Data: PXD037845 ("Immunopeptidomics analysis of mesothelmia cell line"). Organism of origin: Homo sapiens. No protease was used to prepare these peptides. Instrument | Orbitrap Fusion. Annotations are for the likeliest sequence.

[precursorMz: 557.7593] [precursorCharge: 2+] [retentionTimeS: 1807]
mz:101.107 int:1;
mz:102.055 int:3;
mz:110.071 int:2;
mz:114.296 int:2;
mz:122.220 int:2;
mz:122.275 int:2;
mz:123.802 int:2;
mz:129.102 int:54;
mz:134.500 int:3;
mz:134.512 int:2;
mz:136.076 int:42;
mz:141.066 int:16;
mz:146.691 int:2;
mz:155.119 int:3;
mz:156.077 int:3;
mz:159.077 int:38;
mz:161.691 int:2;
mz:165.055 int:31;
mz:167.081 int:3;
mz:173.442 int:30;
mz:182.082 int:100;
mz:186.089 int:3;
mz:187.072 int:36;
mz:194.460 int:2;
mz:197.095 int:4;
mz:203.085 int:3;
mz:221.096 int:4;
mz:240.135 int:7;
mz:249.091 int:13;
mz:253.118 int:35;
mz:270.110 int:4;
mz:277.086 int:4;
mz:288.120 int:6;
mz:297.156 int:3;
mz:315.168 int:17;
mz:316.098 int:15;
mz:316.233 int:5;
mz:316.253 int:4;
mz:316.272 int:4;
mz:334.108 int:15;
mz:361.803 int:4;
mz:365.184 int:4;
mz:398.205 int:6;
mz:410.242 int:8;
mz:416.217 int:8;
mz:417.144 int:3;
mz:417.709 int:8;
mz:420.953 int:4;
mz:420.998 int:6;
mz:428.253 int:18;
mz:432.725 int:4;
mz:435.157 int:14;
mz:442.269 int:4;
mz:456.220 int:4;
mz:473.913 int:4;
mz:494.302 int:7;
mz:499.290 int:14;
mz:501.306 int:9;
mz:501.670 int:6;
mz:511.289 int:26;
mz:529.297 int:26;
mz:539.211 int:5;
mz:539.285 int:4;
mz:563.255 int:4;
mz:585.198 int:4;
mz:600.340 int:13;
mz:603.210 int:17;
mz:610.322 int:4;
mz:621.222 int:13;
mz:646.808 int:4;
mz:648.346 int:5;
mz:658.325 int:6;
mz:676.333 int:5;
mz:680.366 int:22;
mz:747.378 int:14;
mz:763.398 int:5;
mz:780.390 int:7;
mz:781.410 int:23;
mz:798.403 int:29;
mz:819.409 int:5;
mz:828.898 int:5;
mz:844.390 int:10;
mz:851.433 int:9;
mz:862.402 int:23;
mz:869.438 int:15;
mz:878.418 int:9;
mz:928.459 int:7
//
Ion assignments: 101.11 immonium K, 102.06 immonium E, 136.08 immonium Y, 159.08 a2, 182.08 y1, 187.07 b2, 221.10 int(M[Oxidation]T-CO), 249.09 int(M[Oxidation]T), 253.12 y2, 270.11 b3-CH4SO, 277.09 int(EM[Oxidation]), 288.12 int(TGE), 297.16 int(GEK-H2O), 315.17 int(GEK), 316.10 b3-H2O, 334.11 b3, 416.22 int(TGEK), 417.14 b4-H2O, 428.25 int(GEKI), 435.16 b4, 442.27 int(EKIA), 456.22 y8-NH3++, 494.30 y4, 603.21 b6-H2O, 621.22 b6, 680.37 y6, 763.40 y7-H2O, 781.41 y7, 798.40 b8-CH4SO, 844.39 b8-H2O, 862.40 b8, 869.44 b9-CH4SO, 928.46 y8
Potential peptides:
1) GEM[Oxidation]TGEKIAY - 99%
Modifications: oxidation on M3; Chemical formula: C47H75N11O18S; Precursor error: +2.5 ppm; Intensity explained: 57%; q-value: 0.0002; Observed mass: 1113.504 Da